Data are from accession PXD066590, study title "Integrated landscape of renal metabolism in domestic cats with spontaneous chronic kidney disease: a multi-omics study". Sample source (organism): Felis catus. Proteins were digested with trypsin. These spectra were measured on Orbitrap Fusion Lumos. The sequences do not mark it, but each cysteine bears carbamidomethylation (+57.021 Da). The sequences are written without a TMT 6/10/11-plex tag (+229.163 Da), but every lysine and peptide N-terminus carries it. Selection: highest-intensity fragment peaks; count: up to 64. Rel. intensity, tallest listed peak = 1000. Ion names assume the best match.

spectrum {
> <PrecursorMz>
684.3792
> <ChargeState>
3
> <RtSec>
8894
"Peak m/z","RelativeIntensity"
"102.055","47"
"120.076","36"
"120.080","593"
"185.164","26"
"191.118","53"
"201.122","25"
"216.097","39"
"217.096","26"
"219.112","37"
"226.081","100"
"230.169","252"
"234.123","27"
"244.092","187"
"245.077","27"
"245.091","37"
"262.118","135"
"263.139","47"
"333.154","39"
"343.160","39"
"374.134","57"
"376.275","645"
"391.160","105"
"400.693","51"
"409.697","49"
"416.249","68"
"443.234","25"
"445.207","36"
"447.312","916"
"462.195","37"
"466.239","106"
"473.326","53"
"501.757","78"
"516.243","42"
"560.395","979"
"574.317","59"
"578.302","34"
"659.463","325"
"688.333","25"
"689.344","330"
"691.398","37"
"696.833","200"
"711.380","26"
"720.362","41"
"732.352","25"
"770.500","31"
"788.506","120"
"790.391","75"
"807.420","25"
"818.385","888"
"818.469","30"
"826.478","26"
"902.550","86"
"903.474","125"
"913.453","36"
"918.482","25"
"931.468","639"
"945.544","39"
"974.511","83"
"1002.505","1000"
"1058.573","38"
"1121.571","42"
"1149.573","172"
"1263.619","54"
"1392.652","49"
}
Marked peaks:
ion	m/z
y(1) +K	376.28
y(2) +A	447.31
y(3) +L	560.40
y(4) +V	659.46
y(5) +E	788.51
y(6) +N	902.55
b(1) +W	416.25
b(3) +GT	574.32
b(4) +D	689.34
b(5) +E	818.39
b(6) +L	931.47
b(7) +A	1002.51
b(8) +F	1149.57
b(9) +N	1263.62
b(10) +E	1392.65
y(5)-H2O	770.50
b(6)-H2O	913.45
a(5)	790.39
a(6)	903.47
a(7)	974.51
int(AF-CO)	191.12
int(NE-CO)	216.10
int(AF)	219.11
int(NE-H2O)	226.08
int(FN-CO)	234.12
int(NE)	244.09
int(DE)	245.08
int(FN)	262.12
int(AFN)	333.15
int(NEV)	343.16
int(FNE)	391.16
int(AFNE)	462.20
immonium E	102.06
immonium F	120.08
cleaved tag	230.17
Peptide matches:
1. WGTDELAFNEVLAK | very high, 99%
Mods: only the fixed ones | Chemical formula: C89[13C]8H149N19[15N]2O27 | Calculated mass: 2050.1141 Da | Matched intensity: 87% | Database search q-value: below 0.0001